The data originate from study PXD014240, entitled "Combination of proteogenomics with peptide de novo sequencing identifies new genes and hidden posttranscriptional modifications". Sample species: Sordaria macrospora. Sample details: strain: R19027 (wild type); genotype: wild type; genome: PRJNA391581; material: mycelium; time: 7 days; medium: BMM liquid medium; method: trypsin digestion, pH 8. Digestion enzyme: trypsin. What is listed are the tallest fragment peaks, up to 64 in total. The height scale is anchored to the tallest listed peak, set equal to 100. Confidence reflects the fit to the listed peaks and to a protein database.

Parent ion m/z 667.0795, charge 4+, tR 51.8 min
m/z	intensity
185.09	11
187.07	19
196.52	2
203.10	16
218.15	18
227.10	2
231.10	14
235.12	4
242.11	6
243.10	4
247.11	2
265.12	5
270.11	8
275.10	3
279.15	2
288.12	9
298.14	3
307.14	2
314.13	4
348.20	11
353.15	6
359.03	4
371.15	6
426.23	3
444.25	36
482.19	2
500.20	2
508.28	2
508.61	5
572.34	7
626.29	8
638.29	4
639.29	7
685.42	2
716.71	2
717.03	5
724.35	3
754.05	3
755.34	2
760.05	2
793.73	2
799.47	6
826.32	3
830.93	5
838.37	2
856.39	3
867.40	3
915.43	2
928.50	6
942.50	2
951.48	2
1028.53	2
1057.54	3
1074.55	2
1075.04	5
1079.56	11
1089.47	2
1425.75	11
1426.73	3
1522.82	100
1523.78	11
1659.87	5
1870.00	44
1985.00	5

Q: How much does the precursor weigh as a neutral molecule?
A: 2664.289 Da, from (m/z − 1.00728) × 4.

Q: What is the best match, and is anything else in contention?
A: DATTEYDPIHPPGTLEENLKPEAK (very high, 99%)

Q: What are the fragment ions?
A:
1522.82: y14
1870.00: y17
444.25: y4
187.07: b2
218.15: y2
203.10: internal TT
231.10: internal TE
348.20: internal PIH
185.09: internal TT-H2O
1425.75: y13
288.12: b3
270.11: b3-H2O
572.34: y5
799.47: y7
371.15: b4-H2O
928.50: y8
1985.00: y18
1659.87: y15
717.03: y19 3+ 13C
235.12: internal HP
298.14: internal PEA
426.23: y4-H2O
1057.54: y9
227.10: internal PE
500.20: b5-H2O
508.28: y14 3+
685.42: y6
1074.55: y19 2+
716.71: y19 3+

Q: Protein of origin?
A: L-lactate dehydrogenase (cytochrome) (SMACR_00310, A0A8S9A964), residues 54 to 77.

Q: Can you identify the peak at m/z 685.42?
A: The peak at m/z 685.42 is y6: the last 6 residues (LKPEAK), charge 1+.

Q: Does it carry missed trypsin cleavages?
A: It has none.